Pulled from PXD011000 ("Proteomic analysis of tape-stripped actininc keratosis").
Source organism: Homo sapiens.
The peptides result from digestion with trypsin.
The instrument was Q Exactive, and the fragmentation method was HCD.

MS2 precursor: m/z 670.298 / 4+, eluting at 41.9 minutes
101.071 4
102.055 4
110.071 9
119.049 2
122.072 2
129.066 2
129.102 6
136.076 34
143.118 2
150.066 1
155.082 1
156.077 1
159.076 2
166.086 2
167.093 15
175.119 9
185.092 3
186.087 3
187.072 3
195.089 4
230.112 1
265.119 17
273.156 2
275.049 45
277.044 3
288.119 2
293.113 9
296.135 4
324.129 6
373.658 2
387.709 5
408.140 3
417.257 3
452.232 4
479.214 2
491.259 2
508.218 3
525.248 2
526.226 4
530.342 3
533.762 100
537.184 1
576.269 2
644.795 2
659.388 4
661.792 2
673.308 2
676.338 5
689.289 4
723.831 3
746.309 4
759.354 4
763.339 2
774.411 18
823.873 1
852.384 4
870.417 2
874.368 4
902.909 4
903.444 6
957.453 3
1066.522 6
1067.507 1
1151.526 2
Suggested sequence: (cam)-HETTYGQTGEATGHGHSGHGQSTQR (prob. 55%); or H(cam)ETTYGQTGEATGHGHSGHGQSTQR (prob. 30%)
Same sequence; the site is what is uncertain.
Measured neutral mass: 2677.163 Da
Fragment ions for the leading candidate: 101.07 [Q immonium] | 102.06 [E immonium] | 110.07 [H immonium] | 136.08 [Y immonium] | 167.09 [a1] | 175.12 [y1] | 195.09 [b1] | 230.11 [int(ATG)] | 288.12 [int(TGE)] | 296.14 [a2] | 324.13 [b2] | 373.66 [b6^2] | 479.21 [b8-H2O^2] | 491.26 [y4] | 508.22 [b4-H2O] | 526.23 [b4] | 576.27 [y11^2] | 644.80 [y12^2] | 673.31 [y13^2] | 676.34 [y6] | 689.29 [b5] | 723.83 [y14^2] | 746.31 [b6] | 759.35 [y15^2] | 823.87 [y16^2] | 852.38 [y17^2] | 870.42 [y8] | 874.37 [b7] | 902.91 [y18^2] | 957.45 [y9] | 1151.53 [y11]